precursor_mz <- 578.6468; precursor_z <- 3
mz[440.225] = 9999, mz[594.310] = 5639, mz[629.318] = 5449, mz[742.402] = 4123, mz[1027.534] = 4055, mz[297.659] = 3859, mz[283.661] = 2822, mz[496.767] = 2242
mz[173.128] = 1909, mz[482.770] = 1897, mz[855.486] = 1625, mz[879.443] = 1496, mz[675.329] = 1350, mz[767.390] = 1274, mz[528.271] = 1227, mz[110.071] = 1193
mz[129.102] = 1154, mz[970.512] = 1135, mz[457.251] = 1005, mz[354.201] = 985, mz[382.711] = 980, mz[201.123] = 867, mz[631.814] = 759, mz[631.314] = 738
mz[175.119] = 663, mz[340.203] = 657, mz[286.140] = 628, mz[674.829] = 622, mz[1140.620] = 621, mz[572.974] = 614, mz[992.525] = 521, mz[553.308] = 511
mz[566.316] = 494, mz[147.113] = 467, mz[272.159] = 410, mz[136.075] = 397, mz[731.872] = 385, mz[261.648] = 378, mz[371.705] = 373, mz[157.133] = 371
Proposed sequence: TRQAHIGDIITCHIR
Assignment confidence: very high, 99%
Other candidates: n/a
Formula: C73H124N26O21S
Precursor error: +1.8 ppm
Intensity explained: 75%
Backbone bonds with an ion: 9 of 14
Protein match: Large ribosomal subunit protein uL14 (rplN, B2UMS9)
Position in protein: 29-43
Precursor neutral mass: 1732.919 Da
Annotation: 175.119 is y1, 528.271 is y4, 629.318 is y5, 742.402 is y6, 371.705 is y6 2+, 855.486 is y7, 970.512 is y8, 1027.534 is y9, 1140.620 is y10, 457.251 is b4, 594.310 is b5, 297.659 is b5 2+, 354.201 is b6 2+, 382.711 is b7 2+, 879.443 is b8, 440.225 is b8 2+, 992.525 is b9, 496.767 is b9 2+, 553.308 is b10 2+, 566.316 is a5, 572.974 is p-NH3 3+, 286.140 is int. IGD, 110.071 is imm. H

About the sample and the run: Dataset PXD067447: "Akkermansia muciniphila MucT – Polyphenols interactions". The specimen is from Akkermansia muciniphila ATCC BAA-835. Proteolysis was carried out with trypsin. Which instrument and fragmentation? Orbitrap Exploris 480 and HCD.